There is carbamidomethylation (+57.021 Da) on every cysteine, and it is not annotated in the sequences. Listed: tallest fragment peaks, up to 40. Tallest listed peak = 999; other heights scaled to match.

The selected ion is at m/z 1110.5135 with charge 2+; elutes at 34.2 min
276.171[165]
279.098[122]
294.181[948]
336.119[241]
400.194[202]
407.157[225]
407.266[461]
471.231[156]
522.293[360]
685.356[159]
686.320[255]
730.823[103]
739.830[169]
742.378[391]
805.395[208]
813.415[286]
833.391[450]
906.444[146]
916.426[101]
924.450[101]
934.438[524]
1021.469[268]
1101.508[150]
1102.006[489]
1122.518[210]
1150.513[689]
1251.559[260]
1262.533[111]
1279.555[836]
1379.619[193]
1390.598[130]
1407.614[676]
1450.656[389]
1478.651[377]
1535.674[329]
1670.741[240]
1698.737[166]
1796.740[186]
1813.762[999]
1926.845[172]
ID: RNEAGGTFTSEEQAGYDLFK
Certainty: 0.99
Alternatives: nothing close
Chemical formula: C96H142N26O35; Theoretical neutral mass: 2219.0131 Da; Error: -0.3 ppm; Matched intensity: 100%; Cleavages seen: 14 of 19; Species: Flavobacterium johnsoniae; Measured neutral mass: 2219.012 Da; Stretches of unproven order: R1-E3, G5-T7, F19-K20
Ion assignments:
294.181: y(2)+
407.266: y(3)+
522.293: y(4)+
685.356: y(5)+
742.378: y(6)+
813.415: y(7)+
400.194: b(3)+
471.231: b(4)+
686.320: b(7)+
833.391: b(8)+
934.438: b(9)+
1021.469: b(10)+
1150.513: b(11)+
1279.555: b(12)+
1407.614: b(13)+
1478.651: b(14)+
739.830: b(14)++
1535.674: b(15)+
1698.737: b(16)+
1813.762: b(17)+
1926.845: b(18)+
276.171: y(2)-H2O+
924.450: y(8)-NH3+
916.426: b(9)-H2O+
1262.533: b(12)-NH3+
1390.598: b(13)-NH3+
730.823: b(14)-H2O++
1796.740: b(17)-NH3+
805.395: a(8)+
906.444: a(9)+
1122.518: a(11)+
1251.559: a(12)+
1379.619: a(13)+
1450.656: a(14)+
1670.741: a(16)+
1101.508: precursor-H2O++
1102.006: precursor-NH3++
279.098: YD internal
336.119: GYD internal
407.157: AGYD internal

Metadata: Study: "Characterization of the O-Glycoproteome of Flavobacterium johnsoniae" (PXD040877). This one is from Flavobacterium johnsoniae UW101. Recorded for this sample: strain: UW101; extract: SDS-PAGE gel bands, trypsin digest. The peptides come from proteins digested with trypsin. Acquired on Orbitrap Fusion Lumos.